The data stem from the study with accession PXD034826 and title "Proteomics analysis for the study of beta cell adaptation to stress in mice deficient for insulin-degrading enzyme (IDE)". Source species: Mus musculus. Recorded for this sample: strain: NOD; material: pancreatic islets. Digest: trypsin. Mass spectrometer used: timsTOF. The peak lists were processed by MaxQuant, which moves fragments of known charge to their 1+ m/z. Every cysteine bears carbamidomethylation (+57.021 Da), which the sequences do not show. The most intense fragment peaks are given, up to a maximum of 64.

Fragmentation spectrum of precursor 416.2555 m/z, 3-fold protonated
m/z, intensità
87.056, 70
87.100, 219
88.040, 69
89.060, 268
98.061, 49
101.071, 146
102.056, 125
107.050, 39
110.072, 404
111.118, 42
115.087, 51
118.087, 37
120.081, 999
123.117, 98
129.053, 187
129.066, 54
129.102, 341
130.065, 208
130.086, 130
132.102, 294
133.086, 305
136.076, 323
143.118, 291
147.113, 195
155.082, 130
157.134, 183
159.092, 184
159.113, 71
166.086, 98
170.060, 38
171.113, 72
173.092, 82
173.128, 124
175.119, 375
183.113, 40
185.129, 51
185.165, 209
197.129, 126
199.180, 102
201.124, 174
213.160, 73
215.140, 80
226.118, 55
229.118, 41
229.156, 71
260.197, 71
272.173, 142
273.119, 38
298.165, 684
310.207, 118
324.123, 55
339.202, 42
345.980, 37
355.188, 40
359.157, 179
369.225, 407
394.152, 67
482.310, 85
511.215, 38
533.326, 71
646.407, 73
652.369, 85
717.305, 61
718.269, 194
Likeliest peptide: LPQLEALLPPR 0.90
PTMs: none
Formula: C58H99N15O15
Mass error: +0.1 ppm
Bond coverage: 6 of 10
Organism: Mus musculus
Residues the ladder does not order: L1-Q3, L4-A6
Peak labels: y1 at 175.12 | y2 at 272.17 | y3 at 369.23 | y4 at 482.31 | b3 at 339.20 | b6 at 652.37 | immonium Q at 101.07 | immonium E at 102.06